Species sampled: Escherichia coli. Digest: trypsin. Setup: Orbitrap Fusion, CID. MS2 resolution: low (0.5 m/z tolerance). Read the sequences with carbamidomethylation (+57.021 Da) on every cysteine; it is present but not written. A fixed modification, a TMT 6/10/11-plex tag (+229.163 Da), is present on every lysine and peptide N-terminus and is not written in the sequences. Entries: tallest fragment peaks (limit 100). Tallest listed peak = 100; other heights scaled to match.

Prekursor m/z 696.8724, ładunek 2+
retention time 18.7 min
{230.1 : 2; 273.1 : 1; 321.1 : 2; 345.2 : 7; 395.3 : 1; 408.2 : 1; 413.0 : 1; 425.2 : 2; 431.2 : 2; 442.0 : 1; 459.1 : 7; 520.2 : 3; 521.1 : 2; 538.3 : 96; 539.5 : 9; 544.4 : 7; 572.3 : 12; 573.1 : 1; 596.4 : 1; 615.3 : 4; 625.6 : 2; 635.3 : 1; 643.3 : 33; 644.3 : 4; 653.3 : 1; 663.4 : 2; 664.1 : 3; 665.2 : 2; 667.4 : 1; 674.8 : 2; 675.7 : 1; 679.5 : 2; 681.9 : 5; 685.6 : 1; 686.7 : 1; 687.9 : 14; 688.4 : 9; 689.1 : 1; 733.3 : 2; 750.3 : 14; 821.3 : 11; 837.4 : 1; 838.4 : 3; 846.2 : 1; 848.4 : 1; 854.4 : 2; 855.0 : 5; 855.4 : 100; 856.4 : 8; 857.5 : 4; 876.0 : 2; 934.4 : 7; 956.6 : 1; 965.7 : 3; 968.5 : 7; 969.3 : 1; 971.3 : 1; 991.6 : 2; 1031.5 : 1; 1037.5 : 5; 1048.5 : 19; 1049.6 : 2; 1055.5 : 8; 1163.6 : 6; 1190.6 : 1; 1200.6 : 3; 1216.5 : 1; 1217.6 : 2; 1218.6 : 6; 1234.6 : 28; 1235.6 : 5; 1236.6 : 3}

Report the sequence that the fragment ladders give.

Neutral mass 1391.730 Da (precursor m/z 696.8724, 2+).

From a start of water plus a proton (19.018), the y ions read from the C-terminal end:
y(n) 538.3: +519.3 = a stretch that the mass alone does not identify
y(n) 750.3: +212.0 = a mass that would fit D + P, or L/I + V
y(n) 821.3: +71.0 = A
y(n) 934.4: +113.1 = L/I
y(n) 1048.5: +114.1 = N
MH+ - last y ion: 344.2 = D with the terminal +229.16

The b series is read from the N-terminus and starts from a proton (1.007):
b1 345.2: +344.2 = D with the terminal +229.16
b2 459.1: +113.9 = N
b3 572.3: +113.2 = L/I
b4 643.3: +71.0 = A
b6 855.4: +212.1 = a mass that would fit D + P, or L/I + V
b7 968.5: +113.1 = L/I
b8 1055.5: +87.0 = S
b9 1218.6: +163.1 = Y
Subtracting water and the last b ion from MH+: 156.1 = R

Reading, N- to C-terminus: DNLA[212.1 Da]LSYR (unresolved stretches are given as masses). L stands for leucine or isoleucine, which have the same mass.

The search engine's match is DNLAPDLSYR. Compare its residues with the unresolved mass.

- PD: calculated 212.080, observed 212.1
The whole peptide comes to 1391.725 Da, against 1391.730 measured.

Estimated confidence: 0.99
Ions assigned: y4 538.3, y6 +PD 750.3, y7 +A 821.3, y8 +L 934.4, y9 +N 1048.5, b1 +D 345.2, b2 +N 459.1, b3 +L 572.3, b4 +A 643.3, b6 +PD 855.4, b7 +L 968.5, b8 +S 1055.5, b9 +Y 1218.6, y2-NH3 321.1, y4-H2O 520.2, b6-NH3 838.4, b8-H2O 1037.5, b9-H2O 1200.6, a2 431.2, a3 544.4, a4 615.3, precursor-H2O++ 687.9, y4 isotope 539.5, b3 isotope 573.1, b4 isotope 644.3, b6 isotope 856.4, b7 isotope 969.3, y9 isotope 1049.6